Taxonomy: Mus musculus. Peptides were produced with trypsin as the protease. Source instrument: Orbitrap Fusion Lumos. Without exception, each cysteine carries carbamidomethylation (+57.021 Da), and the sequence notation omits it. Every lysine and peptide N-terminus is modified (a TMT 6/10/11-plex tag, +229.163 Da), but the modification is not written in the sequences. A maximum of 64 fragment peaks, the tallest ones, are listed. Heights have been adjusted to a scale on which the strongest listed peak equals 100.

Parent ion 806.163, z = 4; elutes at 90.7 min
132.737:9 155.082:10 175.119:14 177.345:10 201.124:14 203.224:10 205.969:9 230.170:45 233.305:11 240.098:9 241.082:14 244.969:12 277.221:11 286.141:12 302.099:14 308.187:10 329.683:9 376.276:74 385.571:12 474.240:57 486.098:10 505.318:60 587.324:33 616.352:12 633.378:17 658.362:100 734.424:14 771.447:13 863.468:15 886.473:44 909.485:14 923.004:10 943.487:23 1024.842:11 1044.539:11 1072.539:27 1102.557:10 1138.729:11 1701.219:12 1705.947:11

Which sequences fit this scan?
EDIAIN(deam)GEVEGKEEEEQETQEK
Chance of being right: 99%

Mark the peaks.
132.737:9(?) 155.082:10(?) 175.119:14(?) 177.345:10(?) 201.124:14(?) 203.224:10(?) 205.969:9(?) 230.170:45(cleaved tag) 233.305:11(?) 240.098:9(?) 241.082:14(?) 244.969:12(?) 277.221:11(?) 286.141:12(int. IN(deam)G) 302.099:14(int. N(deam)GE) 308.187:10(y3-H2O^2) 329.683:9(?) 376.276:74(y1) 385.571:12(?) 474.240:57(b2) 486.098:10(?) 505.318:60(y2) 587.324:33(b3) 616.352:12(y3-NH3) 633.378:17(y3) 658.362:100(b4) 734.424:14(y4) 771.447:13(b5) 863.468:15(y5) 886.473:44(b6) 909.485:14(?) 923.004:10(?) 943.487:23(b7) 1024.842:11(?) 1044.539:11(a8) 1072.539:27(b8) 1102.557:10(y7-H2O) 1138.729:11(?) 1701.219:12(?) 1705.947:11(?)

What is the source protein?
Neurofilament medium polypeptide (Nefm, P08553), residues 730 to 751.

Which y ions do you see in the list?
y1, y2, y3, y4 and y5.

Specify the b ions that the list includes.
b2, b3, b4, b5, b6, b7 and b8.

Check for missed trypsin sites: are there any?
Yes, 1: after K12.